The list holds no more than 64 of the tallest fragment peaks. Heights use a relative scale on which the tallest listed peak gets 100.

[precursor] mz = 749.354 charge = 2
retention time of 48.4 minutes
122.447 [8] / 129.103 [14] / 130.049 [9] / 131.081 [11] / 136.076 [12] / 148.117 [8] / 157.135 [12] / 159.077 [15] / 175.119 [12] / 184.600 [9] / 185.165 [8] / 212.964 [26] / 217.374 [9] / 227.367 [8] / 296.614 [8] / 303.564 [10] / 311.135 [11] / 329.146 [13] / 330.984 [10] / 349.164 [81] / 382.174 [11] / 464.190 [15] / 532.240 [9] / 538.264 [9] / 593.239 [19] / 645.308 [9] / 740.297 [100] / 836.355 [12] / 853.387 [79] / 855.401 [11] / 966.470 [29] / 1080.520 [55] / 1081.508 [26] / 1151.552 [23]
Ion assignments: 175.12: y_1; 349.16: y_2; 464.19: y_3; 593.24: y_4; 740.30: y_5; 853.39: y_6; 966.47: y_7; 1080.52: y_8; 1151.55: y_9; 159.08: b_2; 532.24: b_6; 645.31: b_7; 836.36: y_6-NH3; 329.15: b_4-H2O; 131.08: a_2
Top candidate: ASSTANLIFEDC(pam)R [almost certain]
PTMs: propionamide on C12 | Chemical formula: C62H100N18O23S | Share of listed intensity explained: 69% | Backbone bonds with an ion: 10 of 12 | Source protein: Short-chain specific acyl-CoA dehydrogenase, mitochondrial (ACADS, A0AAA9SUD1) | Residues: 241-253 | Species: Bos taurus | Order not fixed by the main ion series: A1-S2, S3-T4

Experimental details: Species: Bos taurus. The sample: strain: German Holstein; material: kidney cortex and medulla; medium: total mixed ration, 15% crude protein. Digestion: trypsin. Spectrometer: Q Exactive HF.